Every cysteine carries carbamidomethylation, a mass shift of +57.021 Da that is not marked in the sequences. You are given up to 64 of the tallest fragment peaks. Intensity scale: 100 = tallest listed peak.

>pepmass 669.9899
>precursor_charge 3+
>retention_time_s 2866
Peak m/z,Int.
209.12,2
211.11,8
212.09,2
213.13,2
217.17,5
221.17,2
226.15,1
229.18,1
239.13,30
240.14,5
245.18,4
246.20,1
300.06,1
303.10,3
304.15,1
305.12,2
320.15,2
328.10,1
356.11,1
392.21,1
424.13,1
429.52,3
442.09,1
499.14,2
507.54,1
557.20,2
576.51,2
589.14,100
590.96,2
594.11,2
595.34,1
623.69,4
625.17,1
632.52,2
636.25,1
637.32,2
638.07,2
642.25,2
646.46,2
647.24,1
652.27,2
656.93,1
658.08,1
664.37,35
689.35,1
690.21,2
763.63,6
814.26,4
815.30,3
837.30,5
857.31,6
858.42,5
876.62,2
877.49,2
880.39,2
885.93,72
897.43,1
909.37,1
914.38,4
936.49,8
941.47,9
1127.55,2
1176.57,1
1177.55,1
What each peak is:
a2 211.11
b2 239.13
y6(2+) 429.52
y8(2+) 589.14
y13(3+) 590.96
y4 632.52
y9(2+) 646.46
p-18(3+) 664.37
y10(2+) 690.21
y11(2+) 763.63
b7-18 814.26
y6 857.31
y13-18(2+) 876.62
Rank 1: HTPFFSN(deam)YRPQFYFR, highly likely, 90%
Precursor error: +2.5 ppm
Bond coverage: 7 of 14
Species: Bacillus subtilis

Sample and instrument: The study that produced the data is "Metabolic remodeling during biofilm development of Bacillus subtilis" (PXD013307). The sample comes from Bacillus subtilis subsp. subtilis NCIB 3610 = ATCC 6051 = DSM 10. Experimental condition: strain: NCIB 3610; material: pellicle biofilm cells; time: 32 h. The proteins had been digested by trypsin. Tandem mass spectra were obtained by HCD. Fragment tolerance: 0.5 m/z.